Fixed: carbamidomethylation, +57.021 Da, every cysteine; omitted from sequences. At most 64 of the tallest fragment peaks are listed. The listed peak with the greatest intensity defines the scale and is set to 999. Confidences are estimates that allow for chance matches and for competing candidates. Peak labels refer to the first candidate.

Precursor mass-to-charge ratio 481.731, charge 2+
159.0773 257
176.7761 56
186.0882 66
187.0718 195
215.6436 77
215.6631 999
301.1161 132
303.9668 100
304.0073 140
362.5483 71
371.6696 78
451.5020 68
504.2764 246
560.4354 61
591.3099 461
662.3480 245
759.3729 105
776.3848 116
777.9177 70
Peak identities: 504.2764 -> y6+ | 591.3099 -> y7+ | 662.3480 -> y8+ | 776.3848 -> y9+ | 187.0718 -> b2+ | 301.1161 -> b3+ | 759.3729 -> y9-NH3+ | 159.0773 -> a2+ | 186.0882 -> internal AN
Likeliest peptide: DANASASGAAK, high, 90%
Modified residues: none; Calculated mass: 961.4465 Da; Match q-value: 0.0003; Protein: Matrin 3 (MATR3, A0AAA9TE63); Taxon: Bos taurus; Observed mass: 961.447 Da

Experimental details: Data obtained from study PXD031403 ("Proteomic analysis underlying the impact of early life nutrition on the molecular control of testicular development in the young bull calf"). The biological material was derived from Bos taurus. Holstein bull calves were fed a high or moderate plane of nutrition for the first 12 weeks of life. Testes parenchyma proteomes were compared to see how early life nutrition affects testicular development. Cleaved with trypsin. Tandem mass spectra were obtained on Q Exactive by means of HCD fragmentation.